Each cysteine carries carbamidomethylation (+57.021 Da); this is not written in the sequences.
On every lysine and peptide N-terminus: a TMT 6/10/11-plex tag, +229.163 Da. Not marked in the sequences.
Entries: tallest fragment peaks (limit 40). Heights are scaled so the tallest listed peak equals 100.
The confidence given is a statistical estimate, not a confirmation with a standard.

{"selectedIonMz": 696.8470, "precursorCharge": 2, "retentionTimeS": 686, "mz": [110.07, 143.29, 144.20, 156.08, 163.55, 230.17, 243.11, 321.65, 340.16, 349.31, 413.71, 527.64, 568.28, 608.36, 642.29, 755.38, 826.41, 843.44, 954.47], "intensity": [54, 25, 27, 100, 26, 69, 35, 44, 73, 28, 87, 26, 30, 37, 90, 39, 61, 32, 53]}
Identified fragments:
110.07 Imm-H
156.08 y1+
230.17 intact tag
243.11 y2+
340.16 y3+
413.71 b5++
642.29 b3+
826.41 b5+
954.47 b6+
Interpretation: DCHLAQVPSH
Probability: 99%
Could also be: none close
Monoisotopic mass: 1391.6819 Da
Mass error: -1.7 ppm
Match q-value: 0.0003
Protein match: Serotransferrin (TF, P02787)
Residues: 259-268
Neutral mass: 1391.679 Da

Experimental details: Organism of origin: Homo sapiens. Digested with trypsin. Measured on Orbitrap Exploris 480 (HCD).